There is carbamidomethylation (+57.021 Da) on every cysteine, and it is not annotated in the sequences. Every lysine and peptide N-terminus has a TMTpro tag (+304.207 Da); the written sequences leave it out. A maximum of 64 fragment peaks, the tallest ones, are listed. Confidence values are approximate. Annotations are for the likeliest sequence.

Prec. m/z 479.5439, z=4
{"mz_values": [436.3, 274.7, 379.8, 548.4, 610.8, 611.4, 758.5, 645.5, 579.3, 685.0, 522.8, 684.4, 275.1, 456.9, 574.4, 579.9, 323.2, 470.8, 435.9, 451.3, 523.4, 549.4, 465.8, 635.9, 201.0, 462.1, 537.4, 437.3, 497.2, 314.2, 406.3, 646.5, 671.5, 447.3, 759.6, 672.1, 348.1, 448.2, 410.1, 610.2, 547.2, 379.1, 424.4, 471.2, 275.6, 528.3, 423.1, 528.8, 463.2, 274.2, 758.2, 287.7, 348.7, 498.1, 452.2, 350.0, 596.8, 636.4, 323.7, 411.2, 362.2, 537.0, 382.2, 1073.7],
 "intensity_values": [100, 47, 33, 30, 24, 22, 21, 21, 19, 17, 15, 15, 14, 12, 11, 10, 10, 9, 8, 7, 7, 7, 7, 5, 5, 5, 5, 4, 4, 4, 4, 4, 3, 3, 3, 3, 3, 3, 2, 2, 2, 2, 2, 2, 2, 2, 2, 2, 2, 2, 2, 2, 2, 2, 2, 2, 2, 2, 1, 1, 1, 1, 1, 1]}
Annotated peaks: b6++ (436.3), y2++ (274.7), b5++ (379.8), y2 (548.4), b9++ (610.8), b5 (758.5), b4 (645.5), y7++ (579.3), y6++ (522.8), b10++ (684.4), b3 (574.4), b4++ (323.2), b7-H2O++ (470.8), y1 (451.3), y2 M+1 (549.4), y8++ (635.9), b8++ (537.4), b4 M+1 (646.5), y9++ (671.5), a2 (447.3), b5 M+1 (759.6), y3++ (348.1), y1 M+1 (452.2), b8 (1073.7)
Best candidate: GIVALLSDFFPK
How sure: confident
PTMs: only the fixed ones
Error: -0.6 ppm
Species: Streptomyces formicae
Precursor neutral mass: 1914.146 Da
Stretches of unproven order: G1-V3, S7-D8

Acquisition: The specimen is from Streptomyces formicae. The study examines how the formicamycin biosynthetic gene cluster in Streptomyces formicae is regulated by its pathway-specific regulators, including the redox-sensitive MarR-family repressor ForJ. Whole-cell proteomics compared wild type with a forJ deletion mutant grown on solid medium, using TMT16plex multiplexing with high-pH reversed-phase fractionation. Conditions of this sample: material: whole-cell biomass; medium: SFM agar; time: 5 days growth. Digested with trypsin. Instrument: Orbitrap Eclipse; fragmentation: CID. Fragment tolerance: 0.5 m/z.